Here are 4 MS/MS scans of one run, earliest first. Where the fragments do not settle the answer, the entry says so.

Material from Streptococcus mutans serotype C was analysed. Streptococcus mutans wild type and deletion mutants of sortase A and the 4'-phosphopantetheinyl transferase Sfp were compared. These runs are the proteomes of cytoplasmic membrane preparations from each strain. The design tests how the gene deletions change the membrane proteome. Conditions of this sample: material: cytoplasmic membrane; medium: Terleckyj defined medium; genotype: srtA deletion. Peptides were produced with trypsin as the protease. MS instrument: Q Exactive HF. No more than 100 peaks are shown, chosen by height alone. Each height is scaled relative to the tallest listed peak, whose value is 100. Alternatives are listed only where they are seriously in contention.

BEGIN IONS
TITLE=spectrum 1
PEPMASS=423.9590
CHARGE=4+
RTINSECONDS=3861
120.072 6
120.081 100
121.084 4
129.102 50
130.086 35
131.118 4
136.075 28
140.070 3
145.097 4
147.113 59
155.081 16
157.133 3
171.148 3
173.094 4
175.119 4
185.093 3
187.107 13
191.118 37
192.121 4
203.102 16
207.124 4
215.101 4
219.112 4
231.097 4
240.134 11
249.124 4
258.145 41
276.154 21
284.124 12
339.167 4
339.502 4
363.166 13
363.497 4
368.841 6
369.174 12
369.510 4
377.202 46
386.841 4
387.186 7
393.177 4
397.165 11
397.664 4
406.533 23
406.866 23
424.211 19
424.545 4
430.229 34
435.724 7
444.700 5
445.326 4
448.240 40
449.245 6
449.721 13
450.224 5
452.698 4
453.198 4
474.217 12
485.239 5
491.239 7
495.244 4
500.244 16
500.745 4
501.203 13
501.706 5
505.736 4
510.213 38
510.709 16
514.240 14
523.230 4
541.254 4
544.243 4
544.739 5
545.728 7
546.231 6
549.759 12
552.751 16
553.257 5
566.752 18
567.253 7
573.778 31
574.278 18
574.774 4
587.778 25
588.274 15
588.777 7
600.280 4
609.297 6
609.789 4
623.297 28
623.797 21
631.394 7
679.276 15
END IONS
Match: AFEIYNKDLLATEK, carrying a calcium ion in place of two protons (+37.947 Da) at an undetermined site [90%]
Fragment assignments: 147.113: y1, 276.154: y2, 377.202: y3, 448.240: y4, 219.112: b2, 452.698: b7++, 510.213: b8++, 566.752: b9++, 623.297: b10++, 129.102: y1-H2O, 130.086: y1-NH3, 258.145: y2-H2O, 430.229: y4-H2O, 501.203: b8-H2O++, 191.118: a2, 203.102: internal-TE-CO, 231.097: internal-TE, 120.081: imm(F), 136.075: imm(Y), 121.084: imm(F) isotope, 192.121: a2 isotope, 449.245: y4 isotope, 453.198: b7++ isotope, 501.706: b8-H2O++ isotope, 567.253: b9++ isotope, 623.797: b10++ isotope

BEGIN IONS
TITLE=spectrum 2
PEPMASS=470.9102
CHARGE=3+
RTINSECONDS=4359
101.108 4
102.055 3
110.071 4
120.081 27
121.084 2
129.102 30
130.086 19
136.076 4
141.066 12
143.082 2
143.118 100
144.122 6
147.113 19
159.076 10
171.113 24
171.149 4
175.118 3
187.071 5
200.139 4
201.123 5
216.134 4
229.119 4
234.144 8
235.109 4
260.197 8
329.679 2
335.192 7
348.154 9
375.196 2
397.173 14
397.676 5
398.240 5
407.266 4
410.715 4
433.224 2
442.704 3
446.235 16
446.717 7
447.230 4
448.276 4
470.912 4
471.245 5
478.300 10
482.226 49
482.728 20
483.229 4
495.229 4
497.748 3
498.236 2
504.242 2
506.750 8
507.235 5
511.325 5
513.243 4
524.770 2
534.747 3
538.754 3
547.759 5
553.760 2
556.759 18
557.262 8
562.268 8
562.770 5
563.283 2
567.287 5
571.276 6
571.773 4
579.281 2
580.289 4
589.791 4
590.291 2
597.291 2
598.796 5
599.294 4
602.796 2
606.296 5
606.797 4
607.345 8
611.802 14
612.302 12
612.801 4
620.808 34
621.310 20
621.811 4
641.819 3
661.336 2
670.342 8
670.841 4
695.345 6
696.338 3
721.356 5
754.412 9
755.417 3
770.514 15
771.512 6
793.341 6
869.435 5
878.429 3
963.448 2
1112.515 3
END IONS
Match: AVVELAGVADITSK + a calcium ion in place of two protons (+37.947 Da) (site open) [90%]
Taxon: Streptococcus mutans
Fragment assignments: 147.113: y1, 234.144: y2, 335.192: y3, 448.276: y4, 506.750: y10++, 571.276: y11++, 620.808: y12++, 670.342: y13++, 447.230: y13+++, 171.113: b2, 963.448: b10, 129.102: y1-H2O, 130.086: y1-NH3, 216.134: y2-H2O, 497.748: y10-H2O++, 498.236: y10-NH3++, 562.268: y11-H2O++, 611.802: y12-H2O++, 661.336: y13-H2O++, 143.118: a2, 470.912: p+++, 101.108: imm(K), 102.055: imm(E), 144.122: a2 isotope, 471.245: p+++ isotope, 562.770: y11-H2O++ isotope, 571.773: y11++ isotope, 612.302: y12-H2O++ isotope, 612.801: y12-H2O++ 2nd isotope, 621.310: y12++ isotope, 621.811: y12++ 2nd isotope, 670.841: y13++ isotope

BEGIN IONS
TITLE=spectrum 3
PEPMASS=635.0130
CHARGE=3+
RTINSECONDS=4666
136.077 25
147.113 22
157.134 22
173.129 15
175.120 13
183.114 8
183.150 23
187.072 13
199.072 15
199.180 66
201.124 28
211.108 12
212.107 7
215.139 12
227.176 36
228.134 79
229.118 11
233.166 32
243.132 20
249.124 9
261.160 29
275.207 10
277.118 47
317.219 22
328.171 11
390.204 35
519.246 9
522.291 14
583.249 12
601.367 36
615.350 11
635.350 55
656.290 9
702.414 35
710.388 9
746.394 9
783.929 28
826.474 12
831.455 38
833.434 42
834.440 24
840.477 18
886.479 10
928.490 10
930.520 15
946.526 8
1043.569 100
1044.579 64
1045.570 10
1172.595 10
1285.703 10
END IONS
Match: VQIFELEPLSNEDIKK as its M+1 isotope [99%]
Fragment assignments: 147.113: y1, 275.207: y2, 746.394: y6, 833.434: y7, 946.526: y8, 1043.569: y9, 522.291: y9++, 1172.595: y10, 1285.703: y11, 228.134: b2, 211.108: b2-NH3, 390.204: internal-IFE, 519.246: internal-FELE, 656.290: internal-PLSNED, 834.440: y7 isotope, 1044.579: y9 isotope

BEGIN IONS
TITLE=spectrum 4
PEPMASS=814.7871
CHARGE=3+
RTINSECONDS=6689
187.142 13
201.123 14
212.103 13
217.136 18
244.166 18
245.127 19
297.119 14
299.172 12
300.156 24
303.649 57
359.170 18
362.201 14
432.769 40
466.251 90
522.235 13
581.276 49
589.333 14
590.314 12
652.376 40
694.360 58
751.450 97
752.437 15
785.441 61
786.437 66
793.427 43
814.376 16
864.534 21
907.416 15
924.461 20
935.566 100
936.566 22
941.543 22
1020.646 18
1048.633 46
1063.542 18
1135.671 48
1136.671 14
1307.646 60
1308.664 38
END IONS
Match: REPVGLVLAISPFNYPVN(+0.98)LAGSK [70%] / REPVGLVLAISPFN(+0.98)YPVNLAGSK [15%] / another sequence or form [15%]
Same sequence; the site is what is uncertain.
Taxon: Streptococcus mutans
Fragment assignments, taking the likeliest candidate: 362.201: y4, 590.314: y6, 786.437: y8, 1063.542: y10, 1307.646: y12, 652.376: b6, 751.450: b7, 864.534: b8, 432.769: b8++, 935.566: b9, 1048.633: b10, 1135.671: b11, 466.251: y9-H2O++, 201.123: internal-IS, 245.127: internal-PF, 300.156: internal-N(+0.98)LA, 359.170: internal-PFN, 522.235: internal-PFNY, 936.566: b9 isotope, 1136.671: b11 isotope